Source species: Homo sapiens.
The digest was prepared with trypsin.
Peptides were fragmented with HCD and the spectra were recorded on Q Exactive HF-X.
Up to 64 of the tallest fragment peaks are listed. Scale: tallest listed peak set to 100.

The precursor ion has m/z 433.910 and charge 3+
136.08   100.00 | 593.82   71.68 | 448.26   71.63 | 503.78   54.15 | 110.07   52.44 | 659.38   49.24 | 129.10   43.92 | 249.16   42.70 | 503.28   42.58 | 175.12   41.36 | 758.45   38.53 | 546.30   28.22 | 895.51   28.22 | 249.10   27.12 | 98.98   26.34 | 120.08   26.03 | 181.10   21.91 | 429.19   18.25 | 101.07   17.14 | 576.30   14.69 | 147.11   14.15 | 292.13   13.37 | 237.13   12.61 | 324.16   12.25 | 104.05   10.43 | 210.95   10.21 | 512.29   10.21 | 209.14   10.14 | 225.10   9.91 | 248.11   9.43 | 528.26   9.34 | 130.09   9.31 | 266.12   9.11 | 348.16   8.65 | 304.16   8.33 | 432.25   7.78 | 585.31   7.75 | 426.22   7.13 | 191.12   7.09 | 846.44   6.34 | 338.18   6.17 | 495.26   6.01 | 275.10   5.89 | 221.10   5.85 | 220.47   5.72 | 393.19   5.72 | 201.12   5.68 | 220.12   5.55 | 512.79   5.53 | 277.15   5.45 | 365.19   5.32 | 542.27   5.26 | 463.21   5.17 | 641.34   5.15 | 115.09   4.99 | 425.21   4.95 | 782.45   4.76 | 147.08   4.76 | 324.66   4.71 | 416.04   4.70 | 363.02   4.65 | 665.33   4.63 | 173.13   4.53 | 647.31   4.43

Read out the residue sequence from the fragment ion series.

The precursor ion at m/z 433.910 carries charge 3+, so its neutral mass is 1298.708 Da.

y series (read from the C-terminus; start 19.018, water plus a proton):
y1 175.12: +156.10 = R
y2 304.16: +129.04 = E
y3 432.25: +128.09 = K
y4 546.30: +114.05 = N
y5 659.38: +113.08 = L/I
y6 758.45: +99.07 = V
y7 895.51: +137.06 = H
Remaining mass between the last y ion and MH+: 404.21 = residues not identified by this step

Beginning at a proton (1.007), read the b ions from the N-terminus:
b2 277.15: +276.14 = maybe L/I + Y; order not shown
b4 542.27: +265.12 = maybe H + Q; order not shown
b5 641.34: +99.07 = V

Between the cleavages of b 277.15 and y 895.51, by the precursor mass: 128.06 = Q

What the steps support is {276.14}QHVLNKER; they leave the rest open. L is written for L/I.

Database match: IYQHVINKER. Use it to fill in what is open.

276.14 Da is IY, whose residues add up to 276.147.
The whole peptide comes to 1298.710 Da, against 1298.708 measured.

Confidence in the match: near certain
Assigned peaks: 175.12 [y1], 304.16 [y2], 432.25 [y3], 546.30 [y4], 659.38 [y5], 758.45 [y6], 895.51 [y7], 448.26 [y7(2+)], 512.29 [y8(2+)], 593.82 [y9(2+)], 277.15 [b2], 542.27 [b4], 641.34 [b5], 503.28 [y8-H2O(2+)], 503.78 [y8-NH3(2+)], 585.31 [y9-NH3(2+)], 249.16 [a2], 209.14 [int HV-CO], 237.13 [int HV], 266.12 [int QH], 292.13 [int YQ], 365.19 [int QHV], 429.19 [int YQH], 528.26 [int YQHV], 101.07 [Imm-Q], 110.07 [Imm-H], 136.08 [Imm-Y]